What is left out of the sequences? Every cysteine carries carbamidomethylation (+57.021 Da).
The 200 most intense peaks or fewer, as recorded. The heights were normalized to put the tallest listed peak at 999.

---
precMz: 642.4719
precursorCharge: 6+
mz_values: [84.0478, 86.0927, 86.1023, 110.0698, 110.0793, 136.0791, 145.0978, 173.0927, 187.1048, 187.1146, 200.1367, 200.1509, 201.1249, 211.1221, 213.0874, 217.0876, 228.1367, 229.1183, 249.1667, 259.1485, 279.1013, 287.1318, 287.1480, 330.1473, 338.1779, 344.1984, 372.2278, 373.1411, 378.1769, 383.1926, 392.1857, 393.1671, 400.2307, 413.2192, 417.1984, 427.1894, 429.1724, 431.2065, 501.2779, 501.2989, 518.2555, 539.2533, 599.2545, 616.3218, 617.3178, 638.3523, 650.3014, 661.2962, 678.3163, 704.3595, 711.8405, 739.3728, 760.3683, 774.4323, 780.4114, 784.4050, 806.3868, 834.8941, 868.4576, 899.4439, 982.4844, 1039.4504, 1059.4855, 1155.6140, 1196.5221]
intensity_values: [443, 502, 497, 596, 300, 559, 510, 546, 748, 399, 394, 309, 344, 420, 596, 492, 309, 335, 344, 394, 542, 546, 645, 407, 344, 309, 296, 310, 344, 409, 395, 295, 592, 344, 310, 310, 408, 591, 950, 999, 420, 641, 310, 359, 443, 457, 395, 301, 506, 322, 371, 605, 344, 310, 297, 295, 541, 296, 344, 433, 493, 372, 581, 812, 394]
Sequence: TANLYDVETSELVHSLTGHDQELTHCCTHPTQR (prob. 60%)
What each peak is:
110.0698 imm. H
145.0978 a2
173.0927 b2
287.1318 b3
383.1926 b4-NH3
501.2779 y4
661.2962 b6-NH3
678.3163 b6
739.3728 y6
1039.4504 y17^2
1196.5221 y9

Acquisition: Taxon: Homo sapiens. The protease here was trypsin. The spectra were recorded on TripleTOF 5600.